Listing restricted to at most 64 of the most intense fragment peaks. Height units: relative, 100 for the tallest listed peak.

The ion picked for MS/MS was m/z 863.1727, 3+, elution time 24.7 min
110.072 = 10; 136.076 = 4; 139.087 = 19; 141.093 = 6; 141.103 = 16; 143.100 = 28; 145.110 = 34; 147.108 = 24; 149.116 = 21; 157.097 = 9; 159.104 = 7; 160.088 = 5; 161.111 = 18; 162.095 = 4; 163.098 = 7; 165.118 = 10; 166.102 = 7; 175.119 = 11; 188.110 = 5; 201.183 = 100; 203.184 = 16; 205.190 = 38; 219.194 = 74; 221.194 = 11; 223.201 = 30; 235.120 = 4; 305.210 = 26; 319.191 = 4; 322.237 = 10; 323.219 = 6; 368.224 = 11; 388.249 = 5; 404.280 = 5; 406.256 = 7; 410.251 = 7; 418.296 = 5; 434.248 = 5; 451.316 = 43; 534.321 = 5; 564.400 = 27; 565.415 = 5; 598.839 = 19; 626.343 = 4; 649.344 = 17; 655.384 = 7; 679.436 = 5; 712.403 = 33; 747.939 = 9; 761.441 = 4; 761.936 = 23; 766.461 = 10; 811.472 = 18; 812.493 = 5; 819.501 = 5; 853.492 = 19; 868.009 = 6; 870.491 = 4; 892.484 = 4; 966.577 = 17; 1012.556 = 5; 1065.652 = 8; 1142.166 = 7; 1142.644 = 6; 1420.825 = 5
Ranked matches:
1) [iTRAQ8plex]-TQDK[iTRAQ8plex]DLNVVLSSDIK[iTRAQ8plex] - secure
Formula: C92[13C]21H195N28[15N]3O36
Calculated mass: 2586.4997 Da
Precursor error: -1.3 ppm
Intensity explained: 32%
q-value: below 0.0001
Protein: Microtubule-associated protein 1Ab (A0A3Q1EYE7)
Protein positions: 1422-1436
Neutral mass: 2586.496 Da
Annotated peaks: cleaved tag (305.210), b1 (406.256), y1 (451.316), b2 (534.321), y2 (564.400), b5²⁺ (598.839), b3 (649.344), b6²⁺ (655.384), y3 (679.436), b7²⁺ (712.403), b8²⁺ (761.936), y4 (766.461), b9²⁺ (811.472), y5 (853.492), b10²⁺ (868.009), y6 (966.577), b13²⁺ (1012.556), y7 (1065.652)

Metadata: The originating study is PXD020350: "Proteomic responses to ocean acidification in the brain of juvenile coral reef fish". Organism(s): Acanthochromis polyacanthus. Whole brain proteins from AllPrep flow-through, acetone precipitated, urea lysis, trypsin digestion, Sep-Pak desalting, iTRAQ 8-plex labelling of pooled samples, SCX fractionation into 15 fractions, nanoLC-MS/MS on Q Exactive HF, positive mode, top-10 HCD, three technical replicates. Sample details: material: whole brain; time: juvenile, 5 weeks old; extract: protein, tryptic peptides, SCX fractionated; mixed channels: control and elevated CO2 (short-term, long-term, inter-generational) for sensitive and tolerant parental phenotypes. Protease used: trypsin. The instrument in this experiment was Q Exactive HF.